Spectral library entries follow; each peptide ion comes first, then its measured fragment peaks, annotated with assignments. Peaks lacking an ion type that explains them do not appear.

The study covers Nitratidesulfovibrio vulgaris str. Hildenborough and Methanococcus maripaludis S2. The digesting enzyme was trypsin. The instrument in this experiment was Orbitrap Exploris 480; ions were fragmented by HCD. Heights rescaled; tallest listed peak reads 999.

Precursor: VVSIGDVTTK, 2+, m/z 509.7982
129.10|247 y1-H2O,147.11|118 y1,171.15|713 a2,199.15|268 b2,248.16|43 y2,258.14|85 int(SIG),
268.17|77 b3-H2O,286.18|78 b3,349.21|123 y3,373.17|69 int(SIGD),448.28|86 y4,460.26|211 y9(2+),
620.32|314 y6,733.41|140 y7,802.43|45 y8-H2O,820.44|999 y8
ID confidence: probable, 90%

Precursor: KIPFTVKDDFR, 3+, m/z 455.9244
101.11|46 a1,120.08|108 Imm-F,175.12|49 y1,214.19|43 a2,217.13|260 int(PF-CO),224.18|35 b2-H2O,
225.16|45 b2-NH3,242.19|71 b2,245.13|160 int(PF),322.19|749 y2,328.17|75 int(PFT-H2O),340.67|53 y5(2+),
346.18|173 int(PFT),375.53|80 y9(3+),390.21|29 y6(2+),399.25|65 b7-NH3(2+),431.72|43 y7-H2O(2+),437.22|93 y3,
440.73|116 y7(2+),445.25|58 int(PFTV),450.25|85 parent-NH3(3+),505.26|41 y8-H2O(2+),514.26|199 y8(2+),553.79|172 y9-H2O(2+),
562.79|999 y9(2+),619.33|110 y10(2+),680.34|342 y5,796.51|47 b7-H2O,880.45|433 y7,1027.52|167 y8
ID confidence: confident, 99%

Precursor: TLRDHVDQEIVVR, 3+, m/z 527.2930
101.07|81 Imm-Q,110.07|50 Imm-H,175.12|189 y1,187.14|113 a2,197.13|49 b2-H2O,244.09|31 int(DQ),
257.16|51 y2-NH3,274.19|106 y2,303.16|39 b5-H2O(2+),312.17|463 b5(2+),361.70|175 b6(2+),363.22|59 y6-H2O(2+),
373.14|32 int(DQE),373.26|315 y3,410.21|73 b7-H2O(2+),419.22|755 b7(2+),483.25|279 b8(2+),486.27|106 b4,
486.34|422 y4,521.29|165 parent-H2O(3+),521.62|304 parent-NH3(3+),538.76|49 b9-H2O(2+),539.26|55 b9-NH3(2+),547.77|352 b9(2+),
595.33|92 a5,597.37|35 y5-H2O,604.30|98 b10(2+),615.39|408 y5,623.33|999 b5,674.86|42 y11-NH3(2+),
683.37|84 y11(2+),694.40|44 a6,722.40|111 b6,725.43|33 y6-H2O,726.42|197 y6-NH3,739.91|45 y12(2+),
743.45|483 y6,837.43|166 b7,840.47|35 y7-H2O,841.45|111 y7-NH3,858.47|797 y7,957.54|86 y8
ID confidence: confident, 99%